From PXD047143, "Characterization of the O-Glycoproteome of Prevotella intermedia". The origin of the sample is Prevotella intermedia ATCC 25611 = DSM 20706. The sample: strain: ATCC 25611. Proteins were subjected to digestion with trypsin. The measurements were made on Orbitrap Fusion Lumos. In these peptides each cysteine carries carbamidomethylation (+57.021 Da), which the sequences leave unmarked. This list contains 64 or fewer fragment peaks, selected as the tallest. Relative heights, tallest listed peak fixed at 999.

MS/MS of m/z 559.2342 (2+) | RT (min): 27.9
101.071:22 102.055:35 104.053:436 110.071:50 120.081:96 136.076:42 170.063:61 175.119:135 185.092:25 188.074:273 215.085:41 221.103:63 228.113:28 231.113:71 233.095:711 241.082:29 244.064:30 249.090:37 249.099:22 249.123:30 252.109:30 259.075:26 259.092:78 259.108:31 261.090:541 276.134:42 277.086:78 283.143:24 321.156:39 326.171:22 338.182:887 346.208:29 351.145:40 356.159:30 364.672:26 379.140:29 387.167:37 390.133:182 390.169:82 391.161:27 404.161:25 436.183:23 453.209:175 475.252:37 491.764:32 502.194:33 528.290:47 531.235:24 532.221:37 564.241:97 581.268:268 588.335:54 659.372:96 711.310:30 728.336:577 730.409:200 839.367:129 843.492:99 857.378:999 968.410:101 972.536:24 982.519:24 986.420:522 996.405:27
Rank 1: MEEFQDYR
Certainty: 99%
Modified residues: none | Theoretical neutral mass: 1116.4546 Da | Mass error: -0.7 ppm | Share of listed intensity explained: 77% | Bonds covered: 7 of 7 | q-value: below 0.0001 | Neutral mass: 1116.454 Da
Annotation:
101.07	imm(Q)
102.06	imm(E)
104.05	imm(M)
120.08	imm(F)
136.08	imm(Y)
175.12	y1
233.10	a2
241.08	internal EE-H2O
259.09	internal EE
261.09	b2
276.13	internal FQ
321.16	y2-NH3
338.18	y2
356.16	y5-NH3²⁺
364.67	y5²⁺
390.13	b3
391.16	internal FQD
436.18	y3-NH3
453.21	y3
564.24	y4-NH3
581.27	y4
711.31	y5-NH3
728.34	y5
839.37	y6-H2O
857.38	y6
968.41	y7-H2O
986.42	y7